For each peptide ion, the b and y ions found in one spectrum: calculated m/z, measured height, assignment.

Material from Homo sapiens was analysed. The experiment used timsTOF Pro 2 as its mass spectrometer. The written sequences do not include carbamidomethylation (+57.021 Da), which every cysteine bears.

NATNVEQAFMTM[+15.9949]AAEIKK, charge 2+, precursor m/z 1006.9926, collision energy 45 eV
401.18	92 (b4)
500.25	47 (b5)
588.37	100 (y5)
757.35	25 (b7)
1256.64	24 (y11)
1384.70	59 (y12)
1513.74	47 (y13)
1612.81	80 (y14)

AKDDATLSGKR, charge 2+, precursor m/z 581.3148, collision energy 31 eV
315.17	47 (b3)
360.24	37 (y3)
430.19	27 (b4)
447.27	28 (y4)
560.35	100 (y5)
602.28	5 (b6)
661.40	85 (y6)
715.36	5 (b7)
732.44	43 (y7)
802.39	20 (b8)
847.46	34 (y8)
962.49	35 (y9)
987.51	11 (b10)
1090.59	12 (y10)

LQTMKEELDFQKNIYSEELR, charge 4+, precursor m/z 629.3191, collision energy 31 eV
242.15	64 (b2)
288.20	28 (y2)
343.20	62 (b3)
417.25	71 (y3)
474.24	46 (b4)
544.77	14 (b9^2)
546.29	86 (y4)
576.31	35 (y9^2)
633.32	100 (y5)
713.87	54 (y11^2)
731.38	54 (b6)
746.38	36 (b12^2)
796.38	75 (y6)
803.40	96 (b13^2)
827.93	72 (y13^2)
892.45	68 (y14^2)
909.47	24 (y7)
956.97	34 (y15^2)
1021.02	78 (y16^2)
1023.51	58 (y8)
1088.53	29 (b9)
1151.61	58 (y9)
1279.66	12 (y10)
1363.66	12 (b11)

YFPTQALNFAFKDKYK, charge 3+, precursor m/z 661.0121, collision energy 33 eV
311.14	100 (b2)
414.73	40 (y6^2)
450.25	62 (y7^2)
553.30	10 (y4)
736.90	32 (y12^2)
772.38	31 (b13^2)
828.46	31 (y6)
835.95	54 (y14^2)
1160.61	43 (y9)
1273.69	38 (y10)

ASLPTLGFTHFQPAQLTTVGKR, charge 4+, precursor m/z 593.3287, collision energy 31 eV
459.30	10 (y4)
535.82	41 (y10^2)
560.35	42 (y5)
583.34	59 (b6)
661.40	44 (y6)
774.48	11 (y7)
894.48	52 (y16^2)
902.54	100 (y8)
1070.63	21 (y10)
1345.76	11 (y12)

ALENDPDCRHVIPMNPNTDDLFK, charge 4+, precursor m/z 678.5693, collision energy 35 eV
294.18	27 (y2)
369.69	27 (y6^2)
407.27	11 (y3)
428.21	29 (b4)
475.23	100 (y8^2)
522.29	29 (y4)
543.24	6 (b5)
597.78	5 (y10^2)
604.76	20 (b10^2)
637.32	14 (y5)
640.29	27 (b6)
654.29	24 (b11^2)
710.84	27 (b12^2)
738.37	34 (y6)
824.88	5 (b14^2)
852.41	10 (y7)
881.90	11 (b15^2)
949.46	12 (y8)
1063.51	15 (y9)
1071.45	38 (b9)
1194.55	17 (y10)
1208.51	5 (b10)
1307.58	11 (b11)
1420.66	10 (b12)

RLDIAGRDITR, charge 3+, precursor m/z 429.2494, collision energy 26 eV
276.17	58 (y2)
330.69	12 (y5^2)
385.22	75 (b3)
389.25	55 (y3)
391.74	100 (b7^2)
394.72	99 (y7^2)
449.25	73 (b8^2)
451.26	12 (y8^2)
498.30	87 (b4)
504.28	60 (y4)
505.79	65 (b9^2)
508.78	82 (y9^2)
556.31	25 (b10^2)
565.32	90 (y10^2)
569.34	54 (b5)
626.36	63 (b6)

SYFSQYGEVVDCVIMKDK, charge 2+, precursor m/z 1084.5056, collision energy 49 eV
251.10	100 (b2)
398.17	42 (b3)
521.28	72 (y4)
634.36	45 (y5)
776.33	29 (b6)
833.35	45 (b7)
893.46	26 (y7)
962.39	83 (b8)
1008.49	67 (y8)
1061.46	46 (b9)
1107.55	38 (y9)
1206.62	28 (y10)
1392.69	33 (y12)
1555.75	56 (y13)